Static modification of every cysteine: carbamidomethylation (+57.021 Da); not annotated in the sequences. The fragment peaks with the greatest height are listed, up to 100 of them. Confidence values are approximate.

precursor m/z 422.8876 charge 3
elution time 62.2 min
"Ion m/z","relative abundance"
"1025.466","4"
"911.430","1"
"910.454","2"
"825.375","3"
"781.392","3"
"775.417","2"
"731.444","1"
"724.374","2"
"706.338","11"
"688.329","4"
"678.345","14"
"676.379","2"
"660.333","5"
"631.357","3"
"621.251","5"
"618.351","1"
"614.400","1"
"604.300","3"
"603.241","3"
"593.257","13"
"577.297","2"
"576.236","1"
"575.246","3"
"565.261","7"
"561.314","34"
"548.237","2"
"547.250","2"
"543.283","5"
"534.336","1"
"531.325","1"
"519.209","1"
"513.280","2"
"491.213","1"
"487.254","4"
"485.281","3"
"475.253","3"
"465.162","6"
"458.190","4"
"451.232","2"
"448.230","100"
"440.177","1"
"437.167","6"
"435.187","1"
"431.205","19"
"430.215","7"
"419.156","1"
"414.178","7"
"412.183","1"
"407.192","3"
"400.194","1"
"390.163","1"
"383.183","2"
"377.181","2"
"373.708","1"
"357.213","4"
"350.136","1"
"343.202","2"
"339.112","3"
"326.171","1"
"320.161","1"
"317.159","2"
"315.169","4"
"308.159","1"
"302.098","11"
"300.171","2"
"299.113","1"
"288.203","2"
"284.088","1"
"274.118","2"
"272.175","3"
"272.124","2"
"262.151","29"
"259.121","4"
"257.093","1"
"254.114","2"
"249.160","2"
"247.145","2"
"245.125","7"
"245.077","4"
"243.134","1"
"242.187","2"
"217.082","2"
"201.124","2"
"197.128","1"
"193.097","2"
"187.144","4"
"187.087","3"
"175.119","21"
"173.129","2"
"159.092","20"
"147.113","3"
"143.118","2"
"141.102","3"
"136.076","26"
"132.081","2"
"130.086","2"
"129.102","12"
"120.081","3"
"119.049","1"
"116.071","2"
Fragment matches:
* 136.076 = imm(Y)
* 159.092 = imm(W)
* 175.119 = y1
* 217.082 = int(DE-CO)
* 242.187 = b2
* 245.077 = int(DE)
* 245.125 = y2-NH3
* 262.151 = y2
* 272.175 = int(LW-CO)
* 274.118 = int(WS)
* 284.088 = int(DEG-H2O)
* 300.171 = int(LW)
* 302.098 = int(DEG)
* 350.136 = int(EGY)
* 357.213 = b3
* 430.215 = y3-H2O
* 431.205 = y3-NH3
* 448.230 = y3
* 465.162 = int(DEGY)
* 543.283 = b5
* 561.314 = y4
* 678.345 = a6
* 688.329 = b6-H2O
* 706.338 = b6
* 724.374 = y5
* 781.392 = y6
* 910.454 = y7
* 1025.466 = y8
Shortlist:
- IKDEGYLWSR: 99%
Formula: C58H87N15O17
Calculated monoisotopic mass: 1265.6404 Da
Mass error: +0.4 ppm
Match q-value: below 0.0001
Neutral mass: 1265.641 Da

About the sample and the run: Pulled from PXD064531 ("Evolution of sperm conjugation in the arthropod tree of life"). Experimental condition: organism: Cuerna striata; material: spermatostyles (pooled from several males); extract: SDS-PAGE gel slice, in-gel tryptic digest; fraction: gel slice 2. Peptides were produced with trypsin as the protease. Spectra from Orbitrap Fusion Lumos.